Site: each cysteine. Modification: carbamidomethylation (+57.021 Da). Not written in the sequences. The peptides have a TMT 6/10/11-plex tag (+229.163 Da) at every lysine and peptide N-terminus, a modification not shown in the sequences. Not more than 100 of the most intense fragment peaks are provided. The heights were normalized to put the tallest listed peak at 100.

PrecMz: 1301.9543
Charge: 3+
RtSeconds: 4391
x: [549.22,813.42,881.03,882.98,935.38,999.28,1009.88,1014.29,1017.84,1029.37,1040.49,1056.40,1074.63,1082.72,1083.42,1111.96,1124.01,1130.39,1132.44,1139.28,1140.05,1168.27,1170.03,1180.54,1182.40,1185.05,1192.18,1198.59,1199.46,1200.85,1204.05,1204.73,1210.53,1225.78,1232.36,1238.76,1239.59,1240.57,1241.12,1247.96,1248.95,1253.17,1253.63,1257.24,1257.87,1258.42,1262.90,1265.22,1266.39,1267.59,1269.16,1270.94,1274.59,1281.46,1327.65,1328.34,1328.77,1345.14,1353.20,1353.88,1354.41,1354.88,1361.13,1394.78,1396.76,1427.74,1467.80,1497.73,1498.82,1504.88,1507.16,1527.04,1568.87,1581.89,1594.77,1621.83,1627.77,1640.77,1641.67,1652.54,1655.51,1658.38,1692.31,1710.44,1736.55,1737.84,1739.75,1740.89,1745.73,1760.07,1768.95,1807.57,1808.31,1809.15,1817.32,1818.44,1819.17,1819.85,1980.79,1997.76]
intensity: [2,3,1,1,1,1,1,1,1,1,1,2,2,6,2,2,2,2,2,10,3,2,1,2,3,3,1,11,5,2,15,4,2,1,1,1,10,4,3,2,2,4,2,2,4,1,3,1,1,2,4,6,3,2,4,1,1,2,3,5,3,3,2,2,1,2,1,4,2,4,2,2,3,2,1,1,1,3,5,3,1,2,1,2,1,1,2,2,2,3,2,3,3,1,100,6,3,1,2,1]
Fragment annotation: y13 at 1427.74, y20++ at 1132.44, y28++ at 1581.89, b6 at 813.42, b10 at 1281.46, b13 at 1640.77, b14 at 1768.95, b17++ at 1082.72, b18++ at 1139.28, b19++ at 1204.05, b20++ at 1239.59, b22++ at 1353.20, b31++ at 1817.32
ID: TPEGQAPEEIIMDQHEEIEAVEPEASAEQ[+0.9840]VDPR (50%) / TPEGQAPEEIIMDQ[+0.9840]HEEIEAVEPEASAEQVDPR (10%)
Precursor neutral mass: 3902.841 Da

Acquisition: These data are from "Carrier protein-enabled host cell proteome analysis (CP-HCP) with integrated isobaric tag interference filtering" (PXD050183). The biological material was derived from Escherichia coli. Conditions of this sample: strain: DH5-alpha; material: cell lysate digest; medium: LB broth. Digestion of the proteins employed trypsin. The instrument in this experiment was Orbitrap Fusion; ions were fragmented by CID. Fragment tolerance: 0.5 m/z.